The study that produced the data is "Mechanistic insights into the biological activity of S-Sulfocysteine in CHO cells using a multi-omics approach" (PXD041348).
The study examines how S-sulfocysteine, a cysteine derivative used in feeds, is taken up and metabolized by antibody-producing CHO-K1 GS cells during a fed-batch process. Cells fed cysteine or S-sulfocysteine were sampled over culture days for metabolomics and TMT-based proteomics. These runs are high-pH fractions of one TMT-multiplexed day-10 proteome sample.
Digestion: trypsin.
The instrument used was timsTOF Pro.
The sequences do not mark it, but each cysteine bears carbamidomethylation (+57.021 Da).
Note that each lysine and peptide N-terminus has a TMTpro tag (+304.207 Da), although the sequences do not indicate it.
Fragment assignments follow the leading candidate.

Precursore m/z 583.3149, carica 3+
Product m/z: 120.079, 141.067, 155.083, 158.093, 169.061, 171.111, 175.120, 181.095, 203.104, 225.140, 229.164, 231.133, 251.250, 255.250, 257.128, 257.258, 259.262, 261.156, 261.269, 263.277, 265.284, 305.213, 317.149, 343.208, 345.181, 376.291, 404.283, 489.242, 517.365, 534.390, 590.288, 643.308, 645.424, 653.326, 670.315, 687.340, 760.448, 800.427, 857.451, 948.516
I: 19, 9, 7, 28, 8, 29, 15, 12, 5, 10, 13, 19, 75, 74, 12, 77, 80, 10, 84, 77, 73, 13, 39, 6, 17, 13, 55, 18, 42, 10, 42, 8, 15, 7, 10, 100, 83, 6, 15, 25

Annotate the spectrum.
175.120 y1 +R, 181.095 y3++ +EG, 489.242 y5 +GA, 590.288 y6 +T, 687.340 y7 +P, 800.427 y8 +L, 857.451 y9 +G, 404.283 b1 +V, 517.365 b2 +L, 645.424 b3 +Q, 760.448 b4 +D, 948.516 b6 +MG, 158.093 y1-NH3, 670.315 y7-NH3, 376.291 a1, 305.213 cleaved tag

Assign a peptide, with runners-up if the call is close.
VLQDMGLPTGAEGR
Assignment confidence: 99%